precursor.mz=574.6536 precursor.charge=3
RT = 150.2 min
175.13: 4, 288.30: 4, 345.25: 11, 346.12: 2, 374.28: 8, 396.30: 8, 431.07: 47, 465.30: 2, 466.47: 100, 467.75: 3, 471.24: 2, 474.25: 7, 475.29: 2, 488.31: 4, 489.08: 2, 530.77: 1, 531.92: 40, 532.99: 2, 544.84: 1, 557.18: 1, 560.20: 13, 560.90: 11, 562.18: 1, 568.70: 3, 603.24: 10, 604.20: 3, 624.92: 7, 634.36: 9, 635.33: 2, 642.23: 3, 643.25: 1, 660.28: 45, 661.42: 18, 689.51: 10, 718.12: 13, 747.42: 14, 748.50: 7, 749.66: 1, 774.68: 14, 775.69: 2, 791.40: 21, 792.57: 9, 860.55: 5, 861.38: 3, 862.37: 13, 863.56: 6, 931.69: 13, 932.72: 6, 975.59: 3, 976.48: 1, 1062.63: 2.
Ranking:
1. (tmt)-GLAYILAMGEEGLR | 99%
Share of listed intensity explained: 85% | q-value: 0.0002 | Neutral mass: 1720.939 Da
Assignments:
- y1, 175.13
- y2, 288.30
- y3, 345.25
- b5^2+, 374.28
- y7^2+, 396.30
- b7^2+, 466.47
- b3, 471.24
- y4, 474.25
- y4 13C, 475.29
- y9^2+, 488.31
- b8^2+, 531.92
- b9^2+, 560.20
- precursor-H2O^3+, 568.70
- y5, 603.24
- y5 13C, 604.20
- b10^2+, 624.92
- b4, 634.36
- b4 13C, 635.33
- y6-H2O, 642.23
- y6-H2O 13C, 643.25
- y6, 660.28
- y6 13C, 661.42
- b11^2+, 689.51
- b12^2+, 718.12
- b5, 747.42
- b5 13C, 748.50
- b13^2+, 774.68
- y7, 791.40
- y7 13C, 792.57
- b6, 860.55
- b6 13C, 861.38
- y8, 862.37
- y8 13C, 863.56
- b7, 931.69
- b7 13C, 932.72
- y9, 975.59
- y9 13C, 976.48
- b8, 1062.63

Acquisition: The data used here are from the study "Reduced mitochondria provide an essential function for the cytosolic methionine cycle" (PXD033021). Species: Paratrimastix pyriformis. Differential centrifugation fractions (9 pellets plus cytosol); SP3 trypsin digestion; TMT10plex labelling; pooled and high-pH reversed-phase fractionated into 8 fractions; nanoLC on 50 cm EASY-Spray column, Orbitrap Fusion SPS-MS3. Sample conditions: material: cells; tmt channels: differential centrifugation subcellular fractions (LOPIT). The protease used was trypsin. Instrument: Orbitrap Fusion (fragmentation by CID). MS2 resolution: low (0.5 m/z tolerance).